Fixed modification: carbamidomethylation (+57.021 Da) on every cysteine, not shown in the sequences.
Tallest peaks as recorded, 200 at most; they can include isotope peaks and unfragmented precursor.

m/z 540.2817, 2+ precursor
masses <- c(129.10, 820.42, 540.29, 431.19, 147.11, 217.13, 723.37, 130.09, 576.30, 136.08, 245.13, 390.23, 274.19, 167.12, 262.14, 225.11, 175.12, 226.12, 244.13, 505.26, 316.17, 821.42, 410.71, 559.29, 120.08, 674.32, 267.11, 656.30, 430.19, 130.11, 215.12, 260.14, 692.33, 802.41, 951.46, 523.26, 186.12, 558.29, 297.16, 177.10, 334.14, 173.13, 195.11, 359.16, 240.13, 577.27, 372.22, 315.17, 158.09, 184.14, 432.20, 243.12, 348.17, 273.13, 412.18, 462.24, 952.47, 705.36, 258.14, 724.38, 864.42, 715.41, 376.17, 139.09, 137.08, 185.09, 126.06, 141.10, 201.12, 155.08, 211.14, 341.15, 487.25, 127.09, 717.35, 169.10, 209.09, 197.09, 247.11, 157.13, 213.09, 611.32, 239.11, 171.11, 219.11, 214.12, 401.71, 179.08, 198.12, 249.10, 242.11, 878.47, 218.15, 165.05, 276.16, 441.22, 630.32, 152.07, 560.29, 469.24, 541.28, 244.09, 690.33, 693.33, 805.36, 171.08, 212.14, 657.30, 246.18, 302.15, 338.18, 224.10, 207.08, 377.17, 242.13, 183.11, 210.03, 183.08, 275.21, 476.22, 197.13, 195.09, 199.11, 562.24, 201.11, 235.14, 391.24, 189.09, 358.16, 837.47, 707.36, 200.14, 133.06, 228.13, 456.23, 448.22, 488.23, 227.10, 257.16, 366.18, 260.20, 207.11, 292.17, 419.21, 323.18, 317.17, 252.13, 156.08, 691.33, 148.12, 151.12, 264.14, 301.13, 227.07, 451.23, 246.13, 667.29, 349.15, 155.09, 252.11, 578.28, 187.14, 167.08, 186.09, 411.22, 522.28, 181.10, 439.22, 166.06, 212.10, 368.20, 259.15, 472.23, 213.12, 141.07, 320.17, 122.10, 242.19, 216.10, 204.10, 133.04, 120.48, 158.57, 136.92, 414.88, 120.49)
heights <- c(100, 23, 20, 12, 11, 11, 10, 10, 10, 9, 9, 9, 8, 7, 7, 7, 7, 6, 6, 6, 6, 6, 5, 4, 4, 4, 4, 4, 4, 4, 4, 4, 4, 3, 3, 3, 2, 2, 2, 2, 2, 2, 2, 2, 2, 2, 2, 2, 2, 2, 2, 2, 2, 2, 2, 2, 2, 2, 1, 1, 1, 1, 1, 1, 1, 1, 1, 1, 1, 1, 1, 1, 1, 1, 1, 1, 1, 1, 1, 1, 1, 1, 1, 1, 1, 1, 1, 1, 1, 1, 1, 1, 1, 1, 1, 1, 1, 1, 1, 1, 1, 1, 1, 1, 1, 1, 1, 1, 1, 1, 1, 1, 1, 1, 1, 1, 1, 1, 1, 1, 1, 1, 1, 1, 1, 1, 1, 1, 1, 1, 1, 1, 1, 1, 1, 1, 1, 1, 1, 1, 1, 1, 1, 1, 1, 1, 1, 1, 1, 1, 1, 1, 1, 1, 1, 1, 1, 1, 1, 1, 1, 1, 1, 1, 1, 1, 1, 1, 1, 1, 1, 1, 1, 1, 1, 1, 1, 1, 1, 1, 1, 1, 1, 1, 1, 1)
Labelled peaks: 147.11 = y1, 262.14 = y2, 390.23 = y3, 505.26 = y4, 576.30 = y5, 723.37 = y6, 820.42 = y7, 410.71 = y7(2+), 951.46 = y8, 260.14 = b2, 690.33 = b6, 129.10 = y1-18, 130.09 = y1-17, 244.13 = y2-18, 372.22 = y3-18, 487.25 = y4-18, 488.23 = y4-17, 558.29 = y5-18, 705.36 = y6-18, 802.41 = y7-18, 401.71 = y7-18(2+), 242.13 = b2-18, 243.12 = b2-17, 315.17 = int ADK, 316.17 = int PFA, 334.14 = int FAD, 359.16 = int DKD, 376.17 = int MPF, 430.19 = int ADKD, 431.19 = int PFAD, 462.24 = int FADK, 674.32 = int PFADKD, 120.08 = immonium F, 130.11 = y1-18+i, 148.12 = y1+i, 317.17 = int PFA+i, 391.24 = y3+i, 432.20 = int PFAD+i, 691.33 = b6+i, 724.38 = y6+i, 821.42 = y7+i, 952.47 = y8+i
Top candidate: KMPFADKDK (99%)
Modified residues: none; Formula: C48H78N12O14S; Precursor error: +0.7 ppm; Backbone bonds with an ion: 8 of 8; Measured neutral mass: 1078.549 Da; Stretches of unproven order: none

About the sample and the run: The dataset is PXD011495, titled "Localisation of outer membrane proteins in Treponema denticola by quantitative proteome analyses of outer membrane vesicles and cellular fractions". The sample comes from Treponema denticola ATCC 35405. Sample conditions: strain: ATCC 35405. Enzymatic digestion was performed using trypsin. Mass spectrometer: Q Exactive.